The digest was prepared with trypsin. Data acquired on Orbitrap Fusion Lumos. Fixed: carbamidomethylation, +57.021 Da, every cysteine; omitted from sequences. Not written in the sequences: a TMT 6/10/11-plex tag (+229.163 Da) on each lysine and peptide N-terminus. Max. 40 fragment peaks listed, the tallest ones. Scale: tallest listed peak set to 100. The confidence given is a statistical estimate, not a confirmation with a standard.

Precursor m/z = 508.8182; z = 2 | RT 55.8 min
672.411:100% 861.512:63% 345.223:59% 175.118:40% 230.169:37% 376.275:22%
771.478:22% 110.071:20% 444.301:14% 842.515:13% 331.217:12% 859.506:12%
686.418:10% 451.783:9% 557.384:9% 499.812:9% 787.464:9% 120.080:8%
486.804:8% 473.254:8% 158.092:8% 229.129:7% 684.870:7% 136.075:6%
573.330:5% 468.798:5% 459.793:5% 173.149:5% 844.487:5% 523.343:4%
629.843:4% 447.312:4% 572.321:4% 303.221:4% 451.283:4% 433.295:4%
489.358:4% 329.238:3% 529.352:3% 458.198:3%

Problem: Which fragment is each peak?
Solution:
  158.092 y1-NH3
  175.118 y1
  229.129 y2-NH3
  230.169 intact tag
  303.221 a1
  331.217 b1
  345.223 y3
  444.301 b2
  499.812 precursor-H2O²⁺
  557.384 b3
  573.330 y5
  672.411 b4
  686.418 y6
  771.478 b5
  842.515 b6

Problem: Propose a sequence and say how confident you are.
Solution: TLIDVAR (almost certain)